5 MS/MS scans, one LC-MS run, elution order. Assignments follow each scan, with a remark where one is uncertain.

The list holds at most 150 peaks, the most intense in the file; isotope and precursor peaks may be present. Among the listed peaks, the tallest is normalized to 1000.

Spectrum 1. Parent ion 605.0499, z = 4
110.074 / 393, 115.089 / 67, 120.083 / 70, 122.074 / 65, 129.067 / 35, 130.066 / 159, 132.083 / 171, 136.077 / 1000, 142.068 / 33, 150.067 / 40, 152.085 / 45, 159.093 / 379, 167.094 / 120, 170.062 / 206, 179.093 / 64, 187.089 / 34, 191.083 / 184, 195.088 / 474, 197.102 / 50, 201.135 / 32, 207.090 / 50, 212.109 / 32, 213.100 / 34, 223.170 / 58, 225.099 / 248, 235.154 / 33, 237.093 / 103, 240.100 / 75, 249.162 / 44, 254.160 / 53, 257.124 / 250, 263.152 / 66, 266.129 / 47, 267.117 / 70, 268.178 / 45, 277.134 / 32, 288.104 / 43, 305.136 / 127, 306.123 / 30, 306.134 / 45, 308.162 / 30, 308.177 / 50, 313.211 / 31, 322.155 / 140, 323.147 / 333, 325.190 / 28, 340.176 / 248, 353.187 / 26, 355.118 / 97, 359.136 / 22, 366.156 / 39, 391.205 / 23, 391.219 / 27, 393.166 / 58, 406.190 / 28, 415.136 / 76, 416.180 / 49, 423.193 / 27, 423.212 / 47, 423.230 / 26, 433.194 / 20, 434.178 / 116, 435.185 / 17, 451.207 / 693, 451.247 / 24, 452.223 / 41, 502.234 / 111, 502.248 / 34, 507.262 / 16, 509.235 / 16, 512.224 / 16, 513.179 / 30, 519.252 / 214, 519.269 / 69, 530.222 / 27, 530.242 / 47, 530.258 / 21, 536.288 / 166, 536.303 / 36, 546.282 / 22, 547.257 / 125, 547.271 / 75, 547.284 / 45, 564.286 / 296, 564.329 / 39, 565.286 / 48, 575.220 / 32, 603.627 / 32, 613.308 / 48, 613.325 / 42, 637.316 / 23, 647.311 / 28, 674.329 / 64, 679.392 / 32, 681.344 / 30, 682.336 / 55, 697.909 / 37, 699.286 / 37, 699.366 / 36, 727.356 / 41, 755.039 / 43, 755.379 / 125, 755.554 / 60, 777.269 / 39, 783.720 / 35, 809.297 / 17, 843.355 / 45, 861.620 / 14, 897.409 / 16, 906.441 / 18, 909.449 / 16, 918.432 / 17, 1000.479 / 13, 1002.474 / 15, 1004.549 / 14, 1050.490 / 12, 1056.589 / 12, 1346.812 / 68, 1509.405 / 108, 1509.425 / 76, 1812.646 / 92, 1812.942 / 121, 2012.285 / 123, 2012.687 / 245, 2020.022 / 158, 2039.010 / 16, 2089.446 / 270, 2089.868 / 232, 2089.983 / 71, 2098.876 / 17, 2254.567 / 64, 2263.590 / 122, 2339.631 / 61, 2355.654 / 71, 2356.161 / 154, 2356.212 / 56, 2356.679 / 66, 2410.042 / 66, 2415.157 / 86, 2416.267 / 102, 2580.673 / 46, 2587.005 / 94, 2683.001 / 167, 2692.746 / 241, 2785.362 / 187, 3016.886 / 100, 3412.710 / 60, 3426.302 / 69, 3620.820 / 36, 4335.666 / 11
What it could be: unknown

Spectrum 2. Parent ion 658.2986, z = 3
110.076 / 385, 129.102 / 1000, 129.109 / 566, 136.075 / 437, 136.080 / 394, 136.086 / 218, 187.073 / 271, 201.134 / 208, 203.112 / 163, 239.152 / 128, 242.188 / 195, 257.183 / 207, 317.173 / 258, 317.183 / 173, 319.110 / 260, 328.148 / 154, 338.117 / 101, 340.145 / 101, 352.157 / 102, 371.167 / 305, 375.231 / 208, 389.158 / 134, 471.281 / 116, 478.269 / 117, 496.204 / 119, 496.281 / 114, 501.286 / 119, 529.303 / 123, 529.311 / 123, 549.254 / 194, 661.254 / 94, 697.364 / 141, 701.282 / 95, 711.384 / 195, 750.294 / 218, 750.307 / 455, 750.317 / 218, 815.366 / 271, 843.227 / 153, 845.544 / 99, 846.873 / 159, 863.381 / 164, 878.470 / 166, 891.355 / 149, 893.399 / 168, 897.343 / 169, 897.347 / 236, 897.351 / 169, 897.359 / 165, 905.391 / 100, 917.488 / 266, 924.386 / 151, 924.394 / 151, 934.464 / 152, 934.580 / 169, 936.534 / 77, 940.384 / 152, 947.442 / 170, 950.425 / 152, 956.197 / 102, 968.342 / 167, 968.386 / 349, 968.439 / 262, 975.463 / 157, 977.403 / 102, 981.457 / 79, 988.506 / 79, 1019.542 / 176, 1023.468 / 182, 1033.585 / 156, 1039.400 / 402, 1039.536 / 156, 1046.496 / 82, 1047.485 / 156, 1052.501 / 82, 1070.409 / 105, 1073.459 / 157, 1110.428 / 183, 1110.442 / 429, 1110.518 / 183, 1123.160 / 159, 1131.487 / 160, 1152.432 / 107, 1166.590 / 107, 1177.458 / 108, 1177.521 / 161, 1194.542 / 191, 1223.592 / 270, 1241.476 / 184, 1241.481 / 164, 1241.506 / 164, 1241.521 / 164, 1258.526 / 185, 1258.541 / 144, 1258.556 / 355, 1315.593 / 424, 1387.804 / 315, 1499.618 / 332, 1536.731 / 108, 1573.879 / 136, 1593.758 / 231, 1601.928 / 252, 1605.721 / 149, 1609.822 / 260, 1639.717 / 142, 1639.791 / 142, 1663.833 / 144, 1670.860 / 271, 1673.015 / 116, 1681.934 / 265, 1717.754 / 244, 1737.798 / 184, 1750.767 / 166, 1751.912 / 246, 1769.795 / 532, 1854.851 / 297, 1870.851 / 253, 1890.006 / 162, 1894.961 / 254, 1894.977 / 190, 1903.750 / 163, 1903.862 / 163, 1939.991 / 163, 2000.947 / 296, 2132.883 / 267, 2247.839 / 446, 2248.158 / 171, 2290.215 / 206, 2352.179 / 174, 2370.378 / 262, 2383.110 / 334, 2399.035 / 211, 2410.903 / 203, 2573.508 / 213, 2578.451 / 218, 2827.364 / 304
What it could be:
- AERYDDM(+15.99)AAAMKAVTEQG | very likely
Monoisotopic mass: 1971.8666 Da
Error: +3.7 ppm
Share of listed intensity explained: 14%
Species: Homo sapiens
Interpreted peaks:
- immonium Y, 136.075
- y2-NH3+, 187.073
- b6+, 750.307
- b7+, 897.343
- y9+, 934.464
- a8+, 940.384
- b8+, 968.386
- b9+, 1039.400
- b10+, 1110.442
- y12+, 1223.592
- b11+, 1241.481
- b16+, 1769.795

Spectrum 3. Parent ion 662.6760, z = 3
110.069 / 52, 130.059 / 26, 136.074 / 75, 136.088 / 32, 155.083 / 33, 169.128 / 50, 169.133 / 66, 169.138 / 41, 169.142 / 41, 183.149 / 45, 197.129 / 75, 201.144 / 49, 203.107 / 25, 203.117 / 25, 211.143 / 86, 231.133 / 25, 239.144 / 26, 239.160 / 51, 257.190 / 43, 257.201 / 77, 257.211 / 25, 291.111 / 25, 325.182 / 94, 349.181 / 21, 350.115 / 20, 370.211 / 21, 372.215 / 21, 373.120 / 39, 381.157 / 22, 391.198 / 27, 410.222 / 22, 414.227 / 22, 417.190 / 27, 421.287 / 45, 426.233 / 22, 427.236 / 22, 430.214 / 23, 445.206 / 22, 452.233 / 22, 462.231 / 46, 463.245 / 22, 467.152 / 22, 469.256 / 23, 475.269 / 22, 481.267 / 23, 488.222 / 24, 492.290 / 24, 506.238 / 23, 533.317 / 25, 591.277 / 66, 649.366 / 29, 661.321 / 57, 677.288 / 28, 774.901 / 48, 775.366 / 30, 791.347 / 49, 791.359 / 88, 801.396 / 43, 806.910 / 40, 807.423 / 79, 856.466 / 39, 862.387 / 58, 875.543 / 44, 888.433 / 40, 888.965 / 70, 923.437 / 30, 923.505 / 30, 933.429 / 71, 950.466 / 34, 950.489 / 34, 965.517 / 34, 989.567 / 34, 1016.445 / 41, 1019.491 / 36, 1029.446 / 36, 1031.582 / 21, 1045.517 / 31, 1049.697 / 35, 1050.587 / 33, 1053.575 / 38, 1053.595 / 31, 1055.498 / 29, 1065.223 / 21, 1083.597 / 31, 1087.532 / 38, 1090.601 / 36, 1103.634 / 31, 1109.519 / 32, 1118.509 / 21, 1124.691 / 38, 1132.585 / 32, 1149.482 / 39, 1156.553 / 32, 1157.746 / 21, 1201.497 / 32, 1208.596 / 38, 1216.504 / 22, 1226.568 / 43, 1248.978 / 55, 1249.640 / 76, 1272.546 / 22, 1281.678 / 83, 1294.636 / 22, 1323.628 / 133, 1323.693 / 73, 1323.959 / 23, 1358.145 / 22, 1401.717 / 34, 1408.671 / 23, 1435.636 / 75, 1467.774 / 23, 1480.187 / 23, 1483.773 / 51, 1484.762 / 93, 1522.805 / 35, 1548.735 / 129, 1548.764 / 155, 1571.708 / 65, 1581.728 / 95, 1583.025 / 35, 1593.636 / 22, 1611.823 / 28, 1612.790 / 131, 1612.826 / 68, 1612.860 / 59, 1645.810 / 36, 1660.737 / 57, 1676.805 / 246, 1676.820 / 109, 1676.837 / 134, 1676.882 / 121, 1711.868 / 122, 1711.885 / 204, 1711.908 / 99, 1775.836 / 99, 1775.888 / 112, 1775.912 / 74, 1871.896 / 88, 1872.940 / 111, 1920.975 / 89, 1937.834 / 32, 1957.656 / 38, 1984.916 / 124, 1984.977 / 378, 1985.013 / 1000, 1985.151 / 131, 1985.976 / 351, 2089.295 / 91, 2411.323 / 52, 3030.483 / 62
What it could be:
- LPVQLQRAM(+15.99)AAEAEASRE | near certain
Monoisotopic mass: 1985.0000 Da
Error: +3.1 ppm
Share of listed intensity explained: 14%
Species: Homo sapiens
Interpreted peaks:
- a2+, 183.149
- b2+, 211.143
- y3+, 391.198
- y4-NH3+, 445.206
- y4+, 462.231
- y5+, 591.277
- y7+, 791.347
- y8+, 862.387
- y16++, 888.433
- y9+, 933.429
- b9+, 1053.595
- y13+, 1435.636
- y14+, 1548.735
- y15+, 1676.805
- y16-CH4SO+, 1711.868
- y16+, 1775.888
- y17+, 1872.940

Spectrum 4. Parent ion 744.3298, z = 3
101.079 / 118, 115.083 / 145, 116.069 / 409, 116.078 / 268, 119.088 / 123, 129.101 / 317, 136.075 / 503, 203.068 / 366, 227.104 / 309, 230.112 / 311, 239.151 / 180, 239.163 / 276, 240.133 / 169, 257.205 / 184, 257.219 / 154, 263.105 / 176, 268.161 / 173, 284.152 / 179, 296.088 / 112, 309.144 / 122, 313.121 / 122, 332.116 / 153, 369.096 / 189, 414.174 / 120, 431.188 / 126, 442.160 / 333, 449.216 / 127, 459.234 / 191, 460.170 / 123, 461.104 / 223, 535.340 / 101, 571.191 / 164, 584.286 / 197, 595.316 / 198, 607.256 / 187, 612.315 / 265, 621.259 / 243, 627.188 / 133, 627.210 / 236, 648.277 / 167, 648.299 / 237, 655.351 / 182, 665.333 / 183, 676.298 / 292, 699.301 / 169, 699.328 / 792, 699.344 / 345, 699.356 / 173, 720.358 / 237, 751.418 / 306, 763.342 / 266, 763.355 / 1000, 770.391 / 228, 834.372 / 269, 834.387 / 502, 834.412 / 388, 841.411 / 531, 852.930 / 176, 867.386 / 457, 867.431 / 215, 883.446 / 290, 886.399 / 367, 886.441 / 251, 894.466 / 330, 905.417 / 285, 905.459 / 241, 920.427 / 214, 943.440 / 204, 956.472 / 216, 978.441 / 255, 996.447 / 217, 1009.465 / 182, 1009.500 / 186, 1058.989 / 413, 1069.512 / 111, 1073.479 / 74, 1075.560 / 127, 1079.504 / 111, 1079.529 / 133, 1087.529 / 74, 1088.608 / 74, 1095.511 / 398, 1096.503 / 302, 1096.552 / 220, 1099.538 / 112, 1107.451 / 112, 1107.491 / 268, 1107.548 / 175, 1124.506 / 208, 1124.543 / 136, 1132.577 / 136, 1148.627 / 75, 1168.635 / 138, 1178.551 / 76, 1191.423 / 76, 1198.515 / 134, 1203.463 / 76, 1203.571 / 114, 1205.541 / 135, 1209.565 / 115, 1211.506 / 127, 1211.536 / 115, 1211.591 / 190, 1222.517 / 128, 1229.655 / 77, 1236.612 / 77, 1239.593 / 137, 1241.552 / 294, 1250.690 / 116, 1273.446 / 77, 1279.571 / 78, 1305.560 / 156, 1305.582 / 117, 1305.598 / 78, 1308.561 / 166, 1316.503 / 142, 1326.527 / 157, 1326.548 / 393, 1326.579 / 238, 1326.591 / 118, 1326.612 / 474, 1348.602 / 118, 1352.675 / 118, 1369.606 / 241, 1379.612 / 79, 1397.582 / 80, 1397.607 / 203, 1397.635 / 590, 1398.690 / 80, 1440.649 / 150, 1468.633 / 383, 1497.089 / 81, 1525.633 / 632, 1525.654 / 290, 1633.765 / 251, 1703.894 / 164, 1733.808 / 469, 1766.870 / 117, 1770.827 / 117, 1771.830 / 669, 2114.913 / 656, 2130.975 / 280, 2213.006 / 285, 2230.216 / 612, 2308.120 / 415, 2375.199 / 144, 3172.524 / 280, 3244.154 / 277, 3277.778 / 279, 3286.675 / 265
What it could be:
- DDTQFVRFDSDAASQRM(+15.99)EP | near certain
Monoisotopic mass: 2229.9597 Da
Error: +3.5 ppm
Share of listed intensity explained: 24%
Species: Homo sapiens
Interpreted peaks:
- y1+, 116.069
- a2+, 203.068
- y2-H2O+, 227.104
- int(AAS), 230.112
- b4-H2O+, 442.160
- b4+, 460.170
- y5+, 676.298
- b12++, 699.301
- y6-CH4SO+, 699.344
- y6+, 763.342
- y7+, 834.372
- y8-CH4SO+, 841.411
- y15++, 886.399
- y8+, 905.417
- b16++, 920.427
- b8+, 1009.465
- a9+, 1096.503
- y10+, 1107.491
- b9+, 1124.506
- b10+, 1211.536
- y11+, 1222.517
- b11-H2O+, 1308.561
- b11+, 1326.548
- a12+, 1369.606
- b12-H2O+, 1379.612
- b12+, 1397.607
- b13+, 1468.633
- y13+, 1525.654
- y15+, 1771.830

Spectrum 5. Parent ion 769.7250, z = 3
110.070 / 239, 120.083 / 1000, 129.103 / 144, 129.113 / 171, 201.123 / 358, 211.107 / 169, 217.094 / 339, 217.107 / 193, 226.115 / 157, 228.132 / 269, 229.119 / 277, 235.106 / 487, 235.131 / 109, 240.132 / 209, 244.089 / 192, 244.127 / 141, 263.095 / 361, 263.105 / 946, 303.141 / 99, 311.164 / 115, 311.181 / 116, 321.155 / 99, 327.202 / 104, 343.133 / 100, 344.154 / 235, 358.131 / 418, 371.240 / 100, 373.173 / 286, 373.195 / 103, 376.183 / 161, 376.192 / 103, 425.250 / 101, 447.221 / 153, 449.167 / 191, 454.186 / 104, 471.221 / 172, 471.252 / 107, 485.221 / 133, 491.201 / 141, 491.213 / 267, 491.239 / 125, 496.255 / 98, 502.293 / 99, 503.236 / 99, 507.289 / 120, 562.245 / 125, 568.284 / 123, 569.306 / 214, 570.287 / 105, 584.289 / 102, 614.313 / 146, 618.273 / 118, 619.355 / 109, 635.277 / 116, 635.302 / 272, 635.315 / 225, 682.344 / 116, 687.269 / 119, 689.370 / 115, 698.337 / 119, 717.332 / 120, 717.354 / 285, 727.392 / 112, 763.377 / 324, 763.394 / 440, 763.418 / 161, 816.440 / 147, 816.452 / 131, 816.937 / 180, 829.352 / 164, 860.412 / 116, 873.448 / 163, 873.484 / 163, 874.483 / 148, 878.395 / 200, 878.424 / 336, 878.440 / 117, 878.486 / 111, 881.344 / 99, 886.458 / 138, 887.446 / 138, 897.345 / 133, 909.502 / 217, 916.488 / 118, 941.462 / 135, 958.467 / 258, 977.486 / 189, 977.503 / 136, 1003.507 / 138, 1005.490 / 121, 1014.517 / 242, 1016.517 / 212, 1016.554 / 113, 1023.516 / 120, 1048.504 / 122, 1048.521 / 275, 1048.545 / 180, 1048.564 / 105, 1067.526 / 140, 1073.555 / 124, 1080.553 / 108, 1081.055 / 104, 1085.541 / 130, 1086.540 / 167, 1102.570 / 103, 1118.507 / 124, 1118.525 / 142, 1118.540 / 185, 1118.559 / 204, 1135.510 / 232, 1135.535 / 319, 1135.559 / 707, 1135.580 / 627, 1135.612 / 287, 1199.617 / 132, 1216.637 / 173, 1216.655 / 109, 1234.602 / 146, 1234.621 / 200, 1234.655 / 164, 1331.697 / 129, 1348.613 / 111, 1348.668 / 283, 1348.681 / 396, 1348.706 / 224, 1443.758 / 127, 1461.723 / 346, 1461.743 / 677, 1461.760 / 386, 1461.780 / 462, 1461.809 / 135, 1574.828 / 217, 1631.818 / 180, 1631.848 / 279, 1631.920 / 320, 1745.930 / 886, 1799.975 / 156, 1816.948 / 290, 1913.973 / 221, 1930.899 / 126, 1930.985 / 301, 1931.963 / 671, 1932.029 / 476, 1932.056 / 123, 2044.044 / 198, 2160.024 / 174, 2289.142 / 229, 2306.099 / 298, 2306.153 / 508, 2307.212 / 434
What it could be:
- FDIDANGILNVSAVDKSTGKEN | near certain
Monoisotopic mass: 2306.1390 Da
Error: +6.1 ppm
Share of listed intensity explained: 35%
Species: Homo sapiens
Interpreted peaks:
- immonium F, 120.083
- a2+, 235.106
- y2-H2O+, 244.089
- b2+, 263.105
- int(LNV), 327.202
- y3-NH3+, 373.173
- y7-H2O++, 373.195
- b3+, 376.183
- y4+, 447.221
- b4+, 491.213
- b5+, 562.245
- y11++, 568.284
- y6-NH3+, 618.273
- y6+, 635.302
- y7+, 763.394
- y16++, 816.440
- y16++ isotope, 816.937
- y8-H2O+, 860.412
- y17++, 873.448
- y8+, 878.424
- b9-H2O+, 941.462
- y9+, 977.486
- b20-H2O++, 1014.517
- b20++, 1023.516
- y10+, 1048.521
- y21++, 1080.553
- y21++ isotope, 1081.055
- y11-NH3+, 1118.525
- y11+, 1135.559
- y12-H2O+, 1216.637
- y12+, 1234.621
- y13+, 1348.668
- y14-H2O+, 1443.758
- y14+, 1461.760
- y15+, 1574.828
- y16+, 1631.848
- y17+, 1745.930
- y18+, 1816.948
- y19-H2O+, 1913.973
- y19+, 1931.963

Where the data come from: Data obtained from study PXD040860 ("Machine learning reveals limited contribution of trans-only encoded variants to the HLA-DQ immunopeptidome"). Species of origin: Homo sapiens. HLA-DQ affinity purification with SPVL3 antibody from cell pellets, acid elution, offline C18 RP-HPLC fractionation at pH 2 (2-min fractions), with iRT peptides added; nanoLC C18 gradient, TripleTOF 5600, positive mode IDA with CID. Sample details: run type: fraction series; strain: IHW09090; material: HLA-homozygous B lymphoblastoid cells; medium: RPMI with 15% fetal bovine serum and sodium pyruvate; extract: HLA-DQ-bound peptides (SPVL3 antibody affinity eluate); fraction: RP-HPLC fraction 22. Sample preparation did not include digestion with a protease. MS instrument: TripleTOF 5600.